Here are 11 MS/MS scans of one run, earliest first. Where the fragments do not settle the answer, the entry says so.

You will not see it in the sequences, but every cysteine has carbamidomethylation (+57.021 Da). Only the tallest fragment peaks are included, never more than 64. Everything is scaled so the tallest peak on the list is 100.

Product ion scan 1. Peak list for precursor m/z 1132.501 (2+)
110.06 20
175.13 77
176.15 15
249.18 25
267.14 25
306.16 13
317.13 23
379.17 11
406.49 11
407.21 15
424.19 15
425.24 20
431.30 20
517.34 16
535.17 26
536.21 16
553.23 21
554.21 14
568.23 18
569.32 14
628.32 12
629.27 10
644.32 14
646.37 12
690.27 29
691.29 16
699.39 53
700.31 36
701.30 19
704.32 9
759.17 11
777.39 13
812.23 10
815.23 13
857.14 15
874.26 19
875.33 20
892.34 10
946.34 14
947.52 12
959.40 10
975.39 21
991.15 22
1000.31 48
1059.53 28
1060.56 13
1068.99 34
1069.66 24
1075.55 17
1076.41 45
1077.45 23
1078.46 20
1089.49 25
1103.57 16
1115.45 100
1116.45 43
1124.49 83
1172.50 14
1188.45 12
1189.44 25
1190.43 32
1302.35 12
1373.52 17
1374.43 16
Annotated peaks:
175.13  y1 +R
317.13  y3 +AA
431.30  y4 +N
568.23  y5 +H
699.39  y6 +M
1075.55  y9 +TCD
1188.45  y10 +L
267.14  b2 +EH
425.24  b4 +GT
553.23  b5 +Q
690.27  b6 +H
777.39  b7 +S
892.34  b8 +D
1076.41  b10 +AI
1189.44  b11 +L
249.18  b2-H2O
306.16  b3-H2O
407.21  b4-H2O
535.17  b5-H2O
874.26  b8-H2O
875.33  b8-NH3
946.34  b9-NH3
1172.50  b11-NH3
110.06  immonium H
691.29  b6 isotope
1077.45  b10 isotope
Candidates, best first: {"EHGTQHSDAILTCDMHNAAR": 0.99}
Mods: only the fixed ones
Calculated mass: 2262.9858 Da
Bonds covered: 13 of 19
Precursor neutral mass: 2262.987 Da

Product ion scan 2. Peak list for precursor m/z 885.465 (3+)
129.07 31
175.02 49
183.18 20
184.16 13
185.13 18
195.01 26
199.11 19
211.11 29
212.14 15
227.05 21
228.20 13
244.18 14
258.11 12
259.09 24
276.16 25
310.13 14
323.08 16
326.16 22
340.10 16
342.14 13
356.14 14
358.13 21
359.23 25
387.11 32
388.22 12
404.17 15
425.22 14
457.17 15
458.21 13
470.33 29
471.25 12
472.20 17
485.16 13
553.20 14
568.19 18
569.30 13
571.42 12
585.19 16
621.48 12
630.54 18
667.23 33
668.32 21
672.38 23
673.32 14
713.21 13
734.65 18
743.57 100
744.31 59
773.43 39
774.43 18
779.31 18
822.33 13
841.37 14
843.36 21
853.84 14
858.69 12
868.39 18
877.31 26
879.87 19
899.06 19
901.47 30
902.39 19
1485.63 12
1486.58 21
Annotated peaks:
175.02  y1 +R
359.23  y3 +AL
472.20  y4 +I
571.42  y5 +V
672.38  y6 +T
773.43  y7 +T
901.47  y8 +K
630.54  y11++ +END
1485.63  y13 +PE
743.57  y13++
276.16  b2 +QM[+15.9949]
404.17  b3 +Q
585.19  b11++
877.31  b16++
342.14  y3-NH3
258.11  b2-H2O
259.09  b2-NH3
485.16  b4-H2O
843.36  b8-NH3
868.39  b16-H2O++
387.11  b3-NH3 or y7++
774.43  y7 isotope
902.39  y8 isotope
Candidates, best first: {"QM[+15.9949]QVGGKDPLVPEENDKTTVIALR": 0.90}
Mods: oxidation on M2
Calculated mass: 2653.3745 Da
Bonds covered: 11 of 23
Precursor neutral mass: 2653.373 Da

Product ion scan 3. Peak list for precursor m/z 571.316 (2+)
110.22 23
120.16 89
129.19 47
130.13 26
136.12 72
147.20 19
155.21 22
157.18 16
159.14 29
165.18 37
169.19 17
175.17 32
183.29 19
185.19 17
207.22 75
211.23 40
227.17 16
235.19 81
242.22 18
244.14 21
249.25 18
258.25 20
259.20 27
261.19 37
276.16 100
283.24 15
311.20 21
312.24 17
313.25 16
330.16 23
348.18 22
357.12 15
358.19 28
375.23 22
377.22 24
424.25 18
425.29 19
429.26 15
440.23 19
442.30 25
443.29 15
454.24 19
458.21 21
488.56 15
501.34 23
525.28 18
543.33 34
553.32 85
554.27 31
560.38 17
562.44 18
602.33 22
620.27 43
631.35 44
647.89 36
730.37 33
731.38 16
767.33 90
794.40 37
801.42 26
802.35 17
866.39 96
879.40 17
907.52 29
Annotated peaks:
147.20  y1 +K
560.38  y6
631.35  y7 +A
794.40  y8 +Y
907.52  y9 +L
454.24  y9++
235.19  b2 +AY
348.18  b3 +L
129.19  y1-H2O
358.19  y4-H2O
429.26  y5-H2O
330.16  b3-H2O
207.22  a2
562.44  precursor-H2O++
136.12  immonium Y
Candidates, best first: {"AYLYALATAGK": 0.99}
Mods: none
Calculated mass: 1140.6179 Da
Bonds covered: 5 of 10
Precursor neutral mass: 1140.617 Da

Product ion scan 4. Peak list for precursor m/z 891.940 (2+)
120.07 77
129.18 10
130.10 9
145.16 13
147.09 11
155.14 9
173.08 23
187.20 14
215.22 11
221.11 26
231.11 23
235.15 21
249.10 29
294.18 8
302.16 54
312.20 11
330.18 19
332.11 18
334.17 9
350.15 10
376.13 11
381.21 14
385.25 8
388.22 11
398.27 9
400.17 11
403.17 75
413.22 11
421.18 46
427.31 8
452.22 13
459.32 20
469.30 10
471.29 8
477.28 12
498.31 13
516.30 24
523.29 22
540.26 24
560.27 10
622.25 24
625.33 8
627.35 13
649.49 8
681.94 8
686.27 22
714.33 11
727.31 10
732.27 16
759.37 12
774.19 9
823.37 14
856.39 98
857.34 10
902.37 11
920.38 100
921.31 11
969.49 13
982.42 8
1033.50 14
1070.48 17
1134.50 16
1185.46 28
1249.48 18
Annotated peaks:
147.09  y1 +K
294.18  y2 +M[+15.9949]
381.21  y3 +S
452.22  y4 +A
523.29  y5 +A
686.27  y6 +Y
823.37  y7 +H
920.38  y8 +P
1033.50  y9 +L
1134.50  y10 +T
1249.48  y11 +D
625.33  y11++
681.94  y12++ +I
856.39  y15++ +TFT
173.08  b2 +AT
421.18  b4 +FT
649.49  b6 +ID
902.37  y8-H2O
155.14  b2-H2O
302.16  b3-H2O
403.17  b4-H2O
516.30  b5-H2O
145.16  a2
732.27  b7-H2O or y13++
120.07  immonium F
921.31  y8 isotope
Candidates, best first: {"ATFTIDTLPHYAASM[+15.9949]K": 0.99}
Mods: oxidation on M15
Calculated mass: 1781.8658 Da
Bonds covered: 14 of 15
Precursor neutral mass: 1781.865 Da

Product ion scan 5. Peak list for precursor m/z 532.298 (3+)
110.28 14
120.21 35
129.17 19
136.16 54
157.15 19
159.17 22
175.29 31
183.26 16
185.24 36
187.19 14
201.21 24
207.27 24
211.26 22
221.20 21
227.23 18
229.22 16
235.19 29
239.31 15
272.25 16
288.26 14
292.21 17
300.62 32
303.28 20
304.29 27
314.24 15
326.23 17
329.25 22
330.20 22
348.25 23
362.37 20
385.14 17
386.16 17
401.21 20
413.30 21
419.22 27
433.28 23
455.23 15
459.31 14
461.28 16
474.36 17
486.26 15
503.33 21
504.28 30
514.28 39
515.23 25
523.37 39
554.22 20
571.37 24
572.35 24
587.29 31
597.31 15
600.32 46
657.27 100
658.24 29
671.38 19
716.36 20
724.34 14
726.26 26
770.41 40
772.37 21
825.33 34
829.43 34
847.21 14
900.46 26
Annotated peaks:
175.29  y1 +R
288.26  y2 +I
503.33  y4 +NT
600.32  y5 +P
300.62  y5++
657.27  y6 +G
329.25  y6++
770.41  y7 +L
185.24  b2 +IA
272.25  b3 +S
597.31  b6 +PEV
726.26  b7 +E
825.33  b8 +V
413.30  b8++
486.26  y4-NH3
157.15  a2 or y1-H2O
658.24  y6 isotope
Candidates, best first: {"IASPEVEVLGPNTIR": 0.99}
Mods: none
Calculated mass: 1593.8726 Da
Bonds covered: 10 of 14
Precursor neutral mass: 1593.872 Da

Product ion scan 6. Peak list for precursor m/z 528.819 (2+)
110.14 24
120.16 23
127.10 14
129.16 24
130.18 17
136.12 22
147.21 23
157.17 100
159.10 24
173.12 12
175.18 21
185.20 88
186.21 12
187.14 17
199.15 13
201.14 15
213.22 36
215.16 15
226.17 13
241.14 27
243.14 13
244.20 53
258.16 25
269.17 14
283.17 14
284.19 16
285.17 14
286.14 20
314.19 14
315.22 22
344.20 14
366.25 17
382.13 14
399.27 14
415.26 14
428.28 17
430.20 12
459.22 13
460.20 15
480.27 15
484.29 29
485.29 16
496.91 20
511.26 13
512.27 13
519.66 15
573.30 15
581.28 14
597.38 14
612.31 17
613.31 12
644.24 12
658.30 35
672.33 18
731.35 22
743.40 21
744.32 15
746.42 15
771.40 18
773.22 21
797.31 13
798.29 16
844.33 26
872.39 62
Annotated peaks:
147.21  y1 +K
573.30  y5
672.33  y6 +V
743.40  y7 +A
872.39  y8 +E
185.20  b2 +AI
314.19  b3 +E
484.29  b5 +AV
797.31  b8 +EAL
129.16  y1-H2O
243.14  y2-NH3
157.17  a2
286.14  a3
519.66  precursor-H2O++
Candidates, best first: {"AIEAVEALIK": 0.99}
Mods: none
Calculated mass: 1055.6227 Da
Bonds covered: 6 of 9
Precursor neutral mass: 1055.623 Da

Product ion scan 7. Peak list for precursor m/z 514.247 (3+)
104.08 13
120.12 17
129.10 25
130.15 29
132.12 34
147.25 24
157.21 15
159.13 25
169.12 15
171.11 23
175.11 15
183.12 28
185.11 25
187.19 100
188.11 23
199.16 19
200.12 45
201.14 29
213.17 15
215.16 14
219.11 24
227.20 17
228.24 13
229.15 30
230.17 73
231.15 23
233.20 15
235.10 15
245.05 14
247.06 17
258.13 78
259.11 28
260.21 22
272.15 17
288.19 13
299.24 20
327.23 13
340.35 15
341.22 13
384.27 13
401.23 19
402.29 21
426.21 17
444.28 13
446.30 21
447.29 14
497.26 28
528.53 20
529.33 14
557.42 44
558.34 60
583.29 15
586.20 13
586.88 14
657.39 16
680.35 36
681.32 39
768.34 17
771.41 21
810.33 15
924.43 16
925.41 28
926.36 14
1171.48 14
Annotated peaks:
147.25  y1 +K
446.30  y3 +WL
583.29  y4 +H
680.35  y5 +P
924.43  y7 +DE
528.53  y8++ +M
586.20  y9++ +D
258.13  b2 +AW
129.10  y1-H2O
230.17  a2
104.08  immonium M
159.13  immonium W
Candidates, best first: {"AWLDMDEPHWLK": 0.99}
Mods: none
Calculated mass: 1539.7180 Da
Bonds covered: 8 of 11
Precursor neutral mass: 1539.719 Da

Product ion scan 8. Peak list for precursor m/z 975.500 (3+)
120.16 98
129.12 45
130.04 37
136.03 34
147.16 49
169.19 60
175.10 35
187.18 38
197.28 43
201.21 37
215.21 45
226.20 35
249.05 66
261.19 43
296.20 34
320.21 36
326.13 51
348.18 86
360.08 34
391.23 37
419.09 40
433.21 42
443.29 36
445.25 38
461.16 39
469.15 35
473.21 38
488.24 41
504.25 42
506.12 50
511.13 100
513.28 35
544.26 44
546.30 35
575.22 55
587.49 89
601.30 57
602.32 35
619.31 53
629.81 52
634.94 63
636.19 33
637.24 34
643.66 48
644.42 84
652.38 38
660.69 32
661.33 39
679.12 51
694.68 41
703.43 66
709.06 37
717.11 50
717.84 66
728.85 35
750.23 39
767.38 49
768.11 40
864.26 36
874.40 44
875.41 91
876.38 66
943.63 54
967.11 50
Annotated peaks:
147.16  y1 +K
433.21  y4 +NTA
504.25  y5 +A
575.22  y6 +A
875.41  y9 +GQD
348.18  b3 +[-17.0265]-QVH
419.09  b4 +A
506.12  b5 +S
619.31  b6 +I
943.63  b9 +KPV
587.49  b11++ +ET
320.21  a3
120.16  immonium F
Candidates, best first: {"[-17.0265]-QVHASIKPVETLFVVDAMTGQDAANTAK": 0.99}
Mods: cyclisation to pyroglutamate on the N-terminus
Calculated mass: 2923.4750 Da
Bonds covered: 11 of 27
Precursor neutral mass: 2923.478 Da

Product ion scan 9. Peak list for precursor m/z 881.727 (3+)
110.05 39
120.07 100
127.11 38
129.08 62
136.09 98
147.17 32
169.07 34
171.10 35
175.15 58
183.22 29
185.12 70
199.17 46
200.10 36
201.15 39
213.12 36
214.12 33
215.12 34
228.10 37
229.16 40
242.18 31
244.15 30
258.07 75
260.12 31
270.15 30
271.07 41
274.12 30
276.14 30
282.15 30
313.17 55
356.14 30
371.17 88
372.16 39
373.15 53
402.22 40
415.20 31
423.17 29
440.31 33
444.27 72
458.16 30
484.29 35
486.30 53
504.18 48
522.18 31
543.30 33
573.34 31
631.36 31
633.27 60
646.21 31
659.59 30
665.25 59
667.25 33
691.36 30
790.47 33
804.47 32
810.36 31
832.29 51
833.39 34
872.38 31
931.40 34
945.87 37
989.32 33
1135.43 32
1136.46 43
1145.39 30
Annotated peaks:
147.17  y1 +K
276.14  y2 +E
423.17  y3 +M[+15.9949]
522.18  y4 +V
931.40  y7 +M[+15.9949]FD
665.25  y11++
790.47  y13++ +YS
271.07  b3 +VGN
804.47  b8
356.14  a4
129.08  a2 or y1-H2O
120.07  immonium F
136.09  immonium Y
Candidates, best first: {"VGNLFSADLFYSPDGEM[+15.9949]FDVM[+15.9949]EK": 0.90}
Mods: oxidation on M17 and oxidation on M21
Calculated mass: 2642.1557 Da
Bonds covered: 9 of 22
Precursor neutral mass: 2642.159 Da

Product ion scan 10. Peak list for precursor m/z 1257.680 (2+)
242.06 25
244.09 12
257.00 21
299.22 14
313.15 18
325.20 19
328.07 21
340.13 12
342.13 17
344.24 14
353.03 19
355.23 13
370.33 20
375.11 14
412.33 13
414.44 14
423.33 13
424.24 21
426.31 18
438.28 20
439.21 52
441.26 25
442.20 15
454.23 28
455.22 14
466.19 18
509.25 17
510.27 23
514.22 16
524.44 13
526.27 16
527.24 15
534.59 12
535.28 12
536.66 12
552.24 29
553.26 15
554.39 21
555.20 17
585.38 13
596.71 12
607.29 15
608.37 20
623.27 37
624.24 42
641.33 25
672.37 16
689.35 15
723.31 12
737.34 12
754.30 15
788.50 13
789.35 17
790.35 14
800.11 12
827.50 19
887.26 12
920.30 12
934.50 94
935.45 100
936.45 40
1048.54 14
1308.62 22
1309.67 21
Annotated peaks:
607.29  y5
934.50  y8 +PDD
257.00  b3 +AQG
370.33  b4 +I
441.26  b5 +A
554.39  b6 +L
641.33  b7 +S
423.33  b5-H2O
424.24  b5-NH3
623.27  b7-H2O
624.24  b7-NH3
737.34  b8-NH3
526.27  a6
Candidates, best first: {"AQGIALSLPELNPYIPDDFTLVK": 0.90}
Mods: none
Calculated mass: 2513.3417 Da
Bonds covered: 7 of 22
Precursor neutral mass: 2513.345 Da

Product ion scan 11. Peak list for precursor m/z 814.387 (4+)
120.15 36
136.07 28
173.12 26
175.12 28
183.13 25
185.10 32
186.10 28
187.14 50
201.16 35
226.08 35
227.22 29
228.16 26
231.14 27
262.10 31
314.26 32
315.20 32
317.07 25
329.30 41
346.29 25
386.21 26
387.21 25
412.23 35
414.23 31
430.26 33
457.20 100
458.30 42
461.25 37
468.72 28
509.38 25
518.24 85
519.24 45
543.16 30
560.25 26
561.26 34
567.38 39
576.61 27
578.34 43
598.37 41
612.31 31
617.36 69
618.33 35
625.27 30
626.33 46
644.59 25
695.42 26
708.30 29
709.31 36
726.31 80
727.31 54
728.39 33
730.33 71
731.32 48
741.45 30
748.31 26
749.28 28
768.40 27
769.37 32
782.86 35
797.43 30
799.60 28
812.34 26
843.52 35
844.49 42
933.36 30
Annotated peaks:
262.10  y2 +NE
578.34  y6
748.31  y8 +GL
933.36  y10 +NA
329.30  b4
457.20  b5 +Q
625.27  b7 +PA
726.31  b8 +T
560.25  y6-H2O
708.30  b8-H2O
458.30  b5 isotope
Candidates, best first: {"AAGEQPATPQVTAEDASASLAELLNAGLGGSDNE": 0.60}
Precursor neutral mass: 3253.519 Da

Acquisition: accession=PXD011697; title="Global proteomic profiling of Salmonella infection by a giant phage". The sample under study is from Salmonella phage SPN3US. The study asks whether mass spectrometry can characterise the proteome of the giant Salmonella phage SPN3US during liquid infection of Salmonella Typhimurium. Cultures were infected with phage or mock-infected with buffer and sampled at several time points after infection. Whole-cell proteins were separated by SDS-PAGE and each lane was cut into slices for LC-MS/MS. Sample details: material: cells; medium: M9CA medium with glucose. Proteins were subjected to digestion with trypsin. The data come from Orbitrap Fusion Lumos. Fragment masses are of low resolution, good to about 0.5 m/z.